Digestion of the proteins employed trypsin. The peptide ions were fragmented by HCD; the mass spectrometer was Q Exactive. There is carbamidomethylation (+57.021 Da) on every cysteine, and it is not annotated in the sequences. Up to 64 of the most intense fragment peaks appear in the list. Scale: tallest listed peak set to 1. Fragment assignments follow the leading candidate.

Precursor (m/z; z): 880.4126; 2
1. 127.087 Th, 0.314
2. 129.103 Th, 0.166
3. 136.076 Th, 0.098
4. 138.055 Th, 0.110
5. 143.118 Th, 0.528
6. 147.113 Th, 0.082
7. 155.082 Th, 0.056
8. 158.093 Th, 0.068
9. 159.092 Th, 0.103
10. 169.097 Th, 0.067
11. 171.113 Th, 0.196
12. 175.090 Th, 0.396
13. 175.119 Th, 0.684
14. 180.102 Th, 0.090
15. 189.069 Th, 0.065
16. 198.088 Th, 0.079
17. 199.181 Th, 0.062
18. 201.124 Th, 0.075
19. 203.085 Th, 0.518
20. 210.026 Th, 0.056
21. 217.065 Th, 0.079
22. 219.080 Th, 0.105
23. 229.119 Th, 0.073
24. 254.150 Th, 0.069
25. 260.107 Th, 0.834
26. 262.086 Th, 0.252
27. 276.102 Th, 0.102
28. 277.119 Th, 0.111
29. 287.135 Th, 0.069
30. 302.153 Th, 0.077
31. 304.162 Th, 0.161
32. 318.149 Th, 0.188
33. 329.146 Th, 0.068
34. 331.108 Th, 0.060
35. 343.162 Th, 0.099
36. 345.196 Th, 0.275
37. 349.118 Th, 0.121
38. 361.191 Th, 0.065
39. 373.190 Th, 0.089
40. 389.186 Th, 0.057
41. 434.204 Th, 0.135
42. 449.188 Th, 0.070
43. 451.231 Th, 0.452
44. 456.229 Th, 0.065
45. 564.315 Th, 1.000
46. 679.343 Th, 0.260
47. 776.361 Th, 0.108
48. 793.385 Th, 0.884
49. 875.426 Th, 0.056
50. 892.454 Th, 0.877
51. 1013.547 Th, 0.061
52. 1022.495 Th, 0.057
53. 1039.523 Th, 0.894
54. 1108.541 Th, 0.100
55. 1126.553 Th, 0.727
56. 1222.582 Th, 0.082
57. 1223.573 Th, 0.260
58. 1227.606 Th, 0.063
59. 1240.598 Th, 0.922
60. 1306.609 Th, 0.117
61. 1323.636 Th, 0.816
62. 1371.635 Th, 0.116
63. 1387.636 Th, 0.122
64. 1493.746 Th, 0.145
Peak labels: nothing assigned
Matches: not identified
Observed mass: 1758.811 Da